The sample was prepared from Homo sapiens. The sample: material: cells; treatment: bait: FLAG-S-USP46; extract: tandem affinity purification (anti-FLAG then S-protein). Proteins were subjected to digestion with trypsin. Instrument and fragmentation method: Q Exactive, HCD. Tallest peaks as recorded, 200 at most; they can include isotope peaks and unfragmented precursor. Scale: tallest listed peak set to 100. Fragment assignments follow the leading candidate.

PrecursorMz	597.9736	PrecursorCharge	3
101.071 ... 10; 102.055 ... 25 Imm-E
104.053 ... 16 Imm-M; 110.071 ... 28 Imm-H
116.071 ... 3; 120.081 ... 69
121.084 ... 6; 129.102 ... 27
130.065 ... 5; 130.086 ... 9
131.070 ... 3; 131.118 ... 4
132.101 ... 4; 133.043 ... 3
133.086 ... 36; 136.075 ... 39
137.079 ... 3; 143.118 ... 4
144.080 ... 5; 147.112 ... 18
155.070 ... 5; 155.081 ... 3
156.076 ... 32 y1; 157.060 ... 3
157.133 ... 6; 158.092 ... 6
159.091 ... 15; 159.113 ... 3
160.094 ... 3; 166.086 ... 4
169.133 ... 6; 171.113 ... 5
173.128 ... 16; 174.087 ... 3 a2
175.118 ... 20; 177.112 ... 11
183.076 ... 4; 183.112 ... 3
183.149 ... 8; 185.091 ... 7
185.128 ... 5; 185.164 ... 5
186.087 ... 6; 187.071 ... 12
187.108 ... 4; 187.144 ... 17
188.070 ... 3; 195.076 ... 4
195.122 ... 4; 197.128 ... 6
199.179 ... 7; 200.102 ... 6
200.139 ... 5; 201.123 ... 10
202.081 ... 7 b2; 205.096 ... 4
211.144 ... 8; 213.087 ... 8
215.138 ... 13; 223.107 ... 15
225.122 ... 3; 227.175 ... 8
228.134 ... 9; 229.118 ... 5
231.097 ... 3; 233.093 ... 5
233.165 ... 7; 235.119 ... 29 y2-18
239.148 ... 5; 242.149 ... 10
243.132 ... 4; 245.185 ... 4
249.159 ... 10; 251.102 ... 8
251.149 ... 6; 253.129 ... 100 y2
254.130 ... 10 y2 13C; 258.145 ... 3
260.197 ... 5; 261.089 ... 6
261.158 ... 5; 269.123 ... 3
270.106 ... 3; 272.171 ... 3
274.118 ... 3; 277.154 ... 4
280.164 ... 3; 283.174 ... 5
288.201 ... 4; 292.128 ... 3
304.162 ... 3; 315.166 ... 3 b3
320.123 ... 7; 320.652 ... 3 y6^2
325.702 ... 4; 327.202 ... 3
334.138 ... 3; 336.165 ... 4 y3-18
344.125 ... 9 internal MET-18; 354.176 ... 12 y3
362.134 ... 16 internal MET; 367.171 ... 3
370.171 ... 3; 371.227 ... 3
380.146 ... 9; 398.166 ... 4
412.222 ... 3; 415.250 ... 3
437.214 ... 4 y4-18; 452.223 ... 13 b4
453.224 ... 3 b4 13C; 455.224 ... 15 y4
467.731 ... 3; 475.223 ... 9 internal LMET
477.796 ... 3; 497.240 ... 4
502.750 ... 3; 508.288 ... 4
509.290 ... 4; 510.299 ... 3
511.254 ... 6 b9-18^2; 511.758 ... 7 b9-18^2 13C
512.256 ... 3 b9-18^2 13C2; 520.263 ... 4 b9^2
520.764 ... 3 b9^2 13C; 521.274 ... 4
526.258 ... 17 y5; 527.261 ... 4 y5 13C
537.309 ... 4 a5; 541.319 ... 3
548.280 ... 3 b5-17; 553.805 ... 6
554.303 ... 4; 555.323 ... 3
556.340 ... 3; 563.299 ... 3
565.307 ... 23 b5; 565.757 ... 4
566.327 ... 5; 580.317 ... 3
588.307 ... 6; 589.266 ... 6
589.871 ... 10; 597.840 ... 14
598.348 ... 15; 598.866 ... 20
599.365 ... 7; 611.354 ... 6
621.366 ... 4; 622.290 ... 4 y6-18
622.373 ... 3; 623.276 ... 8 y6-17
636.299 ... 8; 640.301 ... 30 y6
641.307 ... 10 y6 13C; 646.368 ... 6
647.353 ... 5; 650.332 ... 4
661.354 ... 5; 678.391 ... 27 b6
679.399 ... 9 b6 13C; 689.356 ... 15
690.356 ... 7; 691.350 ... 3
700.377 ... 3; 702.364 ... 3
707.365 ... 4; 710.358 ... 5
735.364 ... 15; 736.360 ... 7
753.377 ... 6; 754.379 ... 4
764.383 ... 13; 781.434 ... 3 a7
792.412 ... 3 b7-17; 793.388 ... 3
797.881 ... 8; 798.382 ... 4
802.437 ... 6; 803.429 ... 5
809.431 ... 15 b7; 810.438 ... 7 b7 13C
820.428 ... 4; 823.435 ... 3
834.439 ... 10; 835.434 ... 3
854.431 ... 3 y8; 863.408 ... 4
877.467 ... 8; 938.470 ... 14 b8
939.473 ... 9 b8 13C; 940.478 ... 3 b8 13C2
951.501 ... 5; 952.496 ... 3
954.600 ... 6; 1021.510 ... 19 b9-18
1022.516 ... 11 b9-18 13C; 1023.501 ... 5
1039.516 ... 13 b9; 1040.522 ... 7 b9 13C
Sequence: NSLHLLMETLNATTPH, probability 0.99
Monoisotopic mass: 1790.8985 Da | Mass error: +0.3 ppm | Bond coverage: 14 of 15 | Protein: Unconventional myosin-Va (MYO5A, Q9Y4I1) | Residues: 641-656 | Protein's organism: Homo sapiens | Precursor neutral mass: 1790.899 Da | Specificity: one end was not made by the enzyme